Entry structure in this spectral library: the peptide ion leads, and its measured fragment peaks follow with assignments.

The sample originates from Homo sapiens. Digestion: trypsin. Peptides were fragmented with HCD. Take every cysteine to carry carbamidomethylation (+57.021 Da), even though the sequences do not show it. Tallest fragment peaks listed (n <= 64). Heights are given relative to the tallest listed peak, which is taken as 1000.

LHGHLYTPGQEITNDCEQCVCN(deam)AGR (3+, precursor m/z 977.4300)
209.140 <74>
223.155 <58> [a2]
232.141 <198> [y2]
237.135 <64>
240.097 <48>
244.093 <57> [int. N(deam)AG]
251.150 <62> [b2]
255.147 <52>
283.140 <163> [int. PGQ]
290.081 <60> [int. CE]
298.177 <59>
303.178 <806> [y3]
308.170 <93> [b3]
374.239 <73>
396.202 <62>
412.180 <156> [int. PGQE]
416.225 <54>
418.205 <246> [y4]
445.234 <48> [b4]
483.264 <49>
513.223 <54>
549.266 <57>
552.260 <94>
554.279 <55>
558.317 <179> [b5]
559.232 <55>
563.291 <74>
578.235 <330> [y5]
633.313 <67>
677.307 <76> [y6]
693.385 <69> [a6]
721.378 <224> [b6]
733.369 <249>
734.357 <66>
794.422 <61>
804.417 <340> [b7-H2O]
805.406 <68>
822.427 <437> [b7]
837.333 <210> [y7]
855.408 <75>
861.424 <265>
932.459 <286>
948.370 <84> [y8-NH3]
960.569 <1000>
965.403 <70> [y8]
1102.529 <164>
1161.625 <86>
1162.625 <91>
1173.582 <62>
1215.614 <228>
1233.601 <104> [b11]
1254.482 <171> [y10]
1325.721 <65>
1341.749 <98>
1342.748 <189>
1344.659 <66>
1346.674 <83> [b12]
1370.507 <60>
1478.693 <253>
1479.716 <179>
1483.534 <95> [y12]
1514.814 <61>
1584.580 <239> [y13]
2434.812 <77>
Probability correct: 99%

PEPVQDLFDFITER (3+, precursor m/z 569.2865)
120.081 <1000> [immonium F]
120.088 <63>
169.134 <103>
175.120 <130> [y1]
227.104 <234> [b2]
244.094 <70> [int. QD]
263.104 <155> [int. FD]
274.017 <82>
284.010 <111>
325.190 <102> [int. PVQ]
388.184 <72> [y3-NH3]
405.211 <518> [y3]
419.694 <71>
423.225 <289> [b4]
440.215 <338> [int. PVQD]
518.294 <607> [y4]
665.363 <730> [y5]
666.315 <413> [b6]
666.379 <73>
779.392 <152> [b7]
780.391 <911> [y6]
781.603 <86>
799.484 <78>
927.455 <368> [y7]
1042.486 <91>
1510.722 <87>
Probability correct: 99%

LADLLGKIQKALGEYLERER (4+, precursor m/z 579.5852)
70.065 <98>
72.081 <306>
84.044 <20> [immonium E-H2O]
84.081 <26> [immonium K-NH3]
86.096 <1000> [immonium L/I]
102.055 <18> [immonium E]
104.052 <23>
110.071 <26>
120.080 <61>
129.102 <87>
130.065 <20>
133.127 <19>
136.075 <33> [immonium Y]
137.116 <18>
157.132 <250> [a2]
159.091 <37>
175.118 <36> [y1]
185.127 <150> [b2]
185.163 <46>
186.122 <61> [int. GK]
187.106 <46>
199.179 <29> [int. LL-CO]
201.122 <114> [int. DL-CO]
213.158 <27>
214.117 <18>
215.101 <33>
217.135 <23>
227.173 <16> [int. LL]
229.117 <90> [int. DL]
230.633 <21> [y3 2+]
256.144 <24>
284.138 <51>
299.205 <17> [int. LGK]
300.153 <169> [b3]
328.183 <23>
329.144 <47>
342.200 <26> [int. DLL]
383.202 <26>
385.242 <27> [a4]
413.235 <29> [b4]
428.208 <24>
433.227 <21> [y6 2+]
518.302 <22>
526.256 <26> [y8 2+]
551.555 <21>
582.798 <34> [y9 2+]
597.331 <198> [y15 3+]
618.318 <73> [y10 2+]
635.026 <205> [y16 3+]
672.719 <99> [y17 3+]
678.461 <26>
682.364 <48> [y11 2+]
705.049 <16>
705.389 <29>
711.062 <249> [y18 3+]
729.072 <18>
729.399 <38>
734.740 <179> [y19 3+]
738.376 <16>
746.393 <65> [y12 2+]
802.936 <68> [y13 2+]
816.432 <24>
895.491 <57> [y15 2+]
952.531 <16>
Probability correct: 99%

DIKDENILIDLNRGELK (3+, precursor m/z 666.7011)
129.103 <552> [y1-H2O]
129.111 <33>
130.087 <71> [y1-NH3]
147.114 <189> [y1]
156.102 <26>
157.063 <26>
170.782 <32>
184.649 <28>
186.125 <56>
201.124 <557> [a2]
202.083 <188>
229.118 <31> [b2]
242.187 <56> [y2-H2O]
245.076 <30> [int. DE]
260.198 <300> [y2]
299.101 <58>
316.126 <141>
353.148 <72>
357.213 <41> [b3]
358.170 <45> [b6 2+]
359.122 <77> [int. DEN]
387.199 <46>
411.186 <36>
415.252 <171> [y7 2+]
454.233 <46> [b4-H2O]
470.191 <54>
472.766 <37> [y8 2+]
529.307 <51> [y9 2+]
545.342 <52>
584.572 <49>
584.666 <47>
584.995 <196>
585.649 <55>
585.848 <138> [y10 2+]
590.666 <540> [y15 3+]
600.303 <186>
601.295 <69> [b5]
628.363 <271> [y16 3+]
629.029 <299>
633.004 <47>
661.031 <73> [prec-NH3 3+]
661.368 <137> [prec-NH3 3+ isotope]
699.914 <51>
701.389 <46>
715.328 <70> [b6]
755.902 <141>
763.935 <139> [y13 2+]
764.434 <170> [y13 2+ isotope]
791.414 <192>
812.447 <59> [y14-H2O 2+]
813.435 <51>
821.446 <1000> [y14 2+]
828.417 <181> [b7]
829.485 <163> [y7]
869.960 <61> [b15 2+]
876.979 <85> [y15-NH3 2+]
885.495 <541> [y15 2+]
920.459 <499>
944.515 <367> [y8]
1019.543 <132>
1054.024 <44>
1057.606 <357> [y9]
1133.583 <146>
1170.696 <84> [y10]
Probability correct: 99%

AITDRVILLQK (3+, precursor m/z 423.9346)
101.071 <125> [immonium Q]
102.055 <27>
110.071 <28>
115.087 <23>
120.081 <79>
129.066 <30>
129.103 <288> [y1-H2O]
130.087 <187> [y1-NH3]
136.076 <93>
143.118 <38>
147.113 <300> [y1]
150.059 <24>
157.134 <1000> [a2]
173.129 <45>
175.119 <27>
183.149 <53>
185.129 <160> [b2]
199.180 <43> [int. IL-CO]
200.140 <56>
201.124 <52>
211.144 <23>
226.902 <30>
227.175 <35> [int. IL]
239.150 <38>
240.134 <61>
242.150 <44> [int. LQ]
244.166 <15>
244.911 <42>
257.160 <110> [y2-H2O]
258.145 <204> [y2-NH3]
260.197 <25>
272.907 <31>
275.171 <98> [y2]
279.174 <25>
335.716 <40>
349.715 <42>
373.183 <41> [int. TDR]
388.256 <63> [y3]
391.235 <41>
426.789 <24> [y7-NH3 2+]
435.302 <83> [y7 2+]
472.252 <39> [int. TDRV]
492.813 <47> [y8 2+]
501.338 <82> [y4]
521.318 <28>
534.824 <112> [y9-NH3 2+]
543.338 <848> [y9 2+]
548.328 <26>
585.336 <132>
590.877 <29> [y10-H2O 2+]
599.883 <74> [y10 2+]
607.306 <43>
619.344 <36>
635.363 <47>
656.378 <27> [b6]
670.423 <53>
698.419 <307>
720.396 <32>
783.509 <118>
811.504 <328>
828.526 <26>
911.563 <35>
939.562 <160>
1052.635 <23>
Probability correct: 99%